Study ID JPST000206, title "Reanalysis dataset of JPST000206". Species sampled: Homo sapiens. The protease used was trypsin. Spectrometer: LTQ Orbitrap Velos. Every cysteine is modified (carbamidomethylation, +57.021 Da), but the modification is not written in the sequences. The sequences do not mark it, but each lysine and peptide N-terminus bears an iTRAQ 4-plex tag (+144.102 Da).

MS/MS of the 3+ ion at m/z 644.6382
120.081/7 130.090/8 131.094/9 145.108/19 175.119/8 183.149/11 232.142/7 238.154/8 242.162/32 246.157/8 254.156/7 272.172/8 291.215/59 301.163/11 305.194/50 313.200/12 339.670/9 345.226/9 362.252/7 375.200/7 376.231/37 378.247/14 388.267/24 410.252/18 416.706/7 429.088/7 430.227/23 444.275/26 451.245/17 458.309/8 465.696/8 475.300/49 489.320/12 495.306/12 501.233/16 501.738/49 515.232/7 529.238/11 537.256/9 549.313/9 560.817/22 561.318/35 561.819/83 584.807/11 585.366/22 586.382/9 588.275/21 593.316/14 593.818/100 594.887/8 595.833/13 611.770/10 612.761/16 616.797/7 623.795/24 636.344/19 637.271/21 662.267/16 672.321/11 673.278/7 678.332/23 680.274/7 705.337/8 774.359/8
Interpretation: DM[Oxidation]QGLS[Phospho]LDAASQPSK
Reliability: highly likely
Modifications: oxidation on M2 and phosphorylation on S6
Monoisotopic mass: 1930.8951 Da
Bond coverage: 4 of 14
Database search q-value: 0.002
Neutral mass: 1930.893 Da
Order taken from the database: D1-L5, S6-Q12
Peak assignments: 291.215 [y1] | 378.247 [y2] | 475.300 [y3] | 238.154 [y3(2+)] | 705.337 [b5] | 774.359 [b6-H3PO4] | 232.142 [a1] | 145.108 [intact tag]